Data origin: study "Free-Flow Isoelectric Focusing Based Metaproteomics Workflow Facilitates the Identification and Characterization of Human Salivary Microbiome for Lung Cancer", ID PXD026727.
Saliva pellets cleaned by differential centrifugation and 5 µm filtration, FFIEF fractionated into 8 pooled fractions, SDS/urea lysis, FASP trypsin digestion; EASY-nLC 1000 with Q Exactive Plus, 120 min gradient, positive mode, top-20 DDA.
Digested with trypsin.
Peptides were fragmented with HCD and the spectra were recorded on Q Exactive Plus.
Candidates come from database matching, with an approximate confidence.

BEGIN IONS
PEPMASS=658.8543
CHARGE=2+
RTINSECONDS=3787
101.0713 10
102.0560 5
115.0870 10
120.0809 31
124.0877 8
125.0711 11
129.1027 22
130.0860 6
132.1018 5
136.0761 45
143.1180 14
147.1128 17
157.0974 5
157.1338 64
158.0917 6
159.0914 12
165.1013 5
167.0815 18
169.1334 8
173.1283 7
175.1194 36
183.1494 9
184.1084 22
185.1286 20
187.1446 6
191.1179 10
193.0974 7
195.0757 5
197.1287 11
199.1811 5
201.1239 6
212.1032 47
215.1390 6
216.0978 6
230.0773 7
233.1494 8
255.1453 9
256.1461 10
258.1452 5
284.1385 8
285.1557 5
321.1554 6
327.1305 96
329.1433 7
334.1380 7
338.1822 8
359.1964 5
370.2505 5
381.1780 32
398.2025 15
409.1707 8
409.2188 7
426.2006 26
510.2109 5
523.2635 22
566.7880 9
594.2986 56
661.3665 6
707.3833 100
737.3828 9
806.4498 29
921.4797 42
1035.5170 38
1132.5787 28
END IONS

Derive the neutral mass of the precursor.
M = (m/z − 1.00728) × 2 = 1315.694 Da.

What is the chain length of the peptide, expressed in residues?
Length: 12 residues.

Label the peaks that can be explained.
y1+ +R 175.1194, y2+ +Y 338.1822, y3+ +A 409.2188, y4+ +N 523.2635, y5+ +A 594.2986, y6+ +L 707.3833, y7+ +V 806.4498, y8+ +D 921.4797, y9+ +N 1035.5170, y10+ +P 1132.5787, y10++ 566.7880, b2+ +AL 185.1286, y1-NH3+ 158.0917, y2-NH3+ 321.1554, a2+ 157.1338, int. PN-CO 184.1084, int. PN 212.1032, int. ND 230.0773, int. PND 327.1305, int. NDV 329.1433, int. PNDV 426.2006, immonium Y 136.0761

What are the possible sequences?
ALPNDVLANAYR
Estimated confidence: very strong
Lower-ranked matches: -

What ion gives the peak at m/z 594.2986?
m/z 594.2986 is due to y5+, that is, the last 5 residues (ANAYR), charge 1+.

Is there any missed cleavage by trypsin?
Zero missed sites.

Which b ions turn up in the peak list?
b2.

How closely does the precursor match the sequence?
Theoretical m/z = 658.8515, thus error = +4.2 ppm.